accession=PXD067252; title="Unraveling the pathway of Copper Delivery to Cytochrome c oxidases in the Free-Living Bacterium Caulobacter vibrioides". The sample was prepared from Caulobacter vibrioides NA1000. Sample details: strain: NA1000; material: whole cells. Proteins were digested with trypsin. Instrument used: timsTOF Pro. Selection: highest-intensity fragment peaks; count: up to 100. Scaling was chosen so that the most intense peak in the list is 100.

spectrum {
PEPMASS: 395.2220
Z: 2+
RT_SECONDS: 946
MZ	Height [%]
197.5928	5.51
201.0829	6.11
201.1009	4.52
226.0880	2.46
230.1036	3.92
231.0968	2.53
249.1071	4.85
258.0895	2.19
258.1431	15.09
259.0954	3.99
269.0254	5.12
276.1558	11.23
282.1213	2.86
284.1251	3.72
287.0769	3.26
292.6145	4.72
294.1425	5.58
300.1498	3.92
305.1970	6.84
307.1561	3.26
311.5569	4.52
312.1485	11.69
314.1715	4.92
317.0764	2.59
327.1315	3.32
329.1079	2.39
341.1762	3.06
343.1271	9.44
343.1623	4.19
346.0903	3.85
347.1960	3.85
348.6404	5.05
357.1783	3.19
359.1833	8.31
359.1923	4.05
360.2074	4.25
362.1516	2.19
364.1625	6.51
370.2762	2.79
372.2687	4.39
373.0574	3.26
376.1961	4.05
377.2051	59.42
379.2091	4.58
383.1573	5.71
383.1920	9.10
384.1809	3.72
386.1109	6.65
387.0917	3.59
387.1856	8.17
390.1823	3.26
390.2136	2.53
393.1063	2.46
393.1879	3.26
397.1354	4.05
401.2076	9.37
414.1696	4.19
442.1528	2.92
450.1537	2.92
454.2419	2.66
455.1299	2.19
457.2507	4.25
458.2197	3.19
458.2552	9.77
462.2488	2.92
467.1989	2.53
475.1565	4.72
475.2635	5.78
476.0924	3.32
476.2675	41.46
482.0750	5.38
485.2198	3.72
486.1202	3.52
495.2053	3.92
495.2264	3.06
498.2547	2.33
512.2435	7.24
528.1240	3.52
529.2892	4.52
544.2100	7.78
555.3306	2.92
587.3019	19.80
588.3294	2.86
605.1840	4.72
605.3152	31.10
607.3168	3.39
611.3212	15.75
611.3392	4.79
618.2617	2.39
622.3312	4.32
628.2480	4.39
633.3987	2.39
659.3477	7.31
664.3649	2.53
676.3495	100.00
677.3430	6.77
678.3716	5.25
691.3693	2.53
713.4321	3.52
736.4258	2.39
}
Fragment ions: 231.0968: int(TE), 258.1431: y2-H2O, 276.1558: y2, 314.1715: b3, 359.1923: y3-H2O, 377.2051: y3, 458.2552: y4-H2O, 476.2675: y4, 587.3019: y5-H2O, 605.3152: y5, 676.3495: y6
Interpretation: LAEVTEK [0.99]
Modifications: none
Chemical formula: C34H60N8O13
Calculated mass: 788.4280 Da
Mass error: +1.9 ppm
Explained intensity: 43%
Bonds covered: 5 of 6
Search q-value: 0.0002
Source protein: Membrane fusion protein (MFP) family protein (rsaE, A0A0H3C6E1)
Protein positions: 269-275
Taxon: Caulobacter vibrioides
Order taken from the database: E6-K7